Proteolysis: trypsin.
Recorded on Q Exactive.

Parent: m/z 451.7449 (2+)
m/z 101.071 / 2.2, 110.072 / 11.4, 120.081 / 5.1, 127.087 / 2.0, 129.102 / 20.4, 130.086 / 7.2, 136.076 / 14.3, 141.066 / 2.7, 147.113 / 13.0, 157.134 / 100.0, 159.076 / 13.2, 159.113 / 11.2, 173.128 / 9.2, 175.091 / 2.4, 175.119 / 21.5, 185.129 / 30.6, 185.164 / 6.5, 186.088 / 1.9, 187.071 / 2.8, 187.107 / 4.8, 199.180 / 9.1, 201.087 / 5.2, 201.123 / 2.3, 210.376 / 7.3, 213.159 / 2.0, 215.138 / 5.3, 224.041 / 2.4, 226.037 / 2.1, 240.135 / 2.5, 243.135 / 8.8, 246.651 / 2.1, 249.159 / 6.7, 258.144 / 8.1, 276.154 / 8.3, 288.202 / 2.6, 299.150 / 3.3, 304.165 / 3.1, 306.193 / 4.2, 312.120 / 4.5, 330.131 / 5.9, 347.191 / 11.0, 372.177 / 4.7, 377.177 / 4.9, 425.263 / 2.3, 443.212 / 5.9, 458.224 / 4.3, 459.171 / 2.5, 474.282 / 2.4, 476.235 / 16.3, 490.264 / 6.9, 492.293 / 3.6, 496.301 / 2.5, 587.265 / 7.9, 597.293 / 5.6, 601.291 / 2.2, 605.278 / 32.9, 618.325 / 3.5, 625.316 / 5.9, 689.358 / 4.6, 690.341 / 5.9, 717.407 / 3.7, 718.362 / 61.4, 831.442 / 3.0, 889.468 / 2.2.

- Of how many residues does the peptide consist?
  The peptide has 8 residues.

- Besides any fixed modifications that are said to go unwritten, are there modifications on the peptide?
  No.

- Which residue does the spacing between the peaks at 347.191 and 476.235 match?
  It works out to 129.044, which fits glutamate (E) (residue mass 129.043).

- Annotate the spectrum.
  y1 = 147.113; y2 = 276.154; y3 = 347.191; y4 = 476.235; y5 = 605.278; y6 = 718.362; y7 = 831.442; b2 = 185.129; y1-H2O = 129.102; y1-NH3 = 130.086; y2-H2O = 258.144; y4-H2O = 458.224; y5-H2O = 587.265; a2 = 157.134; internal EA = 201.087; internal IE-CO = 215.138; internal IE = 243.135; internal EEA-H2O = 312.120; internal EEA = 330.131; internal IEE = 372.177; internal IEEA = 443.212; internal EEAE = 459.171

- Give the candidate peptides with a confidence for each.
  ALIEEAEK
ID confidence: very high

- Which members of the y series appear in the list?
  y1, y2, y3, y4, y5, y6 and y7.

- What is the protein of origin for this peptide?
  Putative aspartate aminotransferase YhdR (yhdR, O07587), residues 58 to 65.

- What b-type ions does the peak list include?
  b2.